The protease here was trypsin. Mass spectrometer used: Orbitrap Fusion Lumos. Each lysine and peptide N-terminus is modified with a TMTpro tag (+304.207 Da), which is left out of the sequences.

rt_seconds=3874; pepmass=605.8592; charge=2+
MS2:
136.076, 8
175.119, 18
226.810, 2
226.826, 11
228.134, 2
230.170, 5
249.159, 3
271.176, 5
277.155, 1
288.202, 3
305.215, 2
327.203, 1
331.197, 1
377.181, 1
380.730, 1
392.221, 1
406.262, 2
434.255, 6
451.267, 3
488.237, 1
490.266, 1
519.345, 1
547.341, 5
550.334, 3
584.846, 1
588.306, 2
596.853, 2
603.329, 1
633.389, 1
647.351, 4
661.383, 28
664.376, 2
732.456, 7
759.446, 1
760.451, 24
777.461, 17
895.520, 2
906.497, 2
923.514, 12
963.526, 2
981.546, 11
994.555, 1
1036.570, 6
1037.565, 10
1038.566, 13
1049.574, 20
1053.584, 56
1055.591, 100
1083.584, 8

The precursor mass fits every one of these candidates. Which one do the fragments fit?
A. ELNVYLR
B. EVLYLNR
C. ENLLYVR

Answer A: ELNVYLR. Counting the matched b and y ions gives 11 for A, 3 for B and 5 for C.

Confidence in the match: confident, 99%
Annotation: 136.076 -> Imm-Y, 175.119 -> y1, 271.176 -> y2-NH3, 288.202 -> y2, 305.215 -> tag ion, 327.203 -> internal LNV, 377.181 -> internal NVY, 406.262 -> a1, 434.255 -> b1, 451.267 -> y3, 490.266 -> internal LNVY, 519.345 -> a2, 547.341 -> b2, 550.334 -> y4, 596.853 -> parent-H2O^2, 633.389 -> a3, 647.351 -> y5-NH3, 661.383 -> b3, 664.376 -> y5, 732.456 -> a4, 760.451 -> b4, 777.461 -> y6, 895.520 -> a5, 923.514 -> b5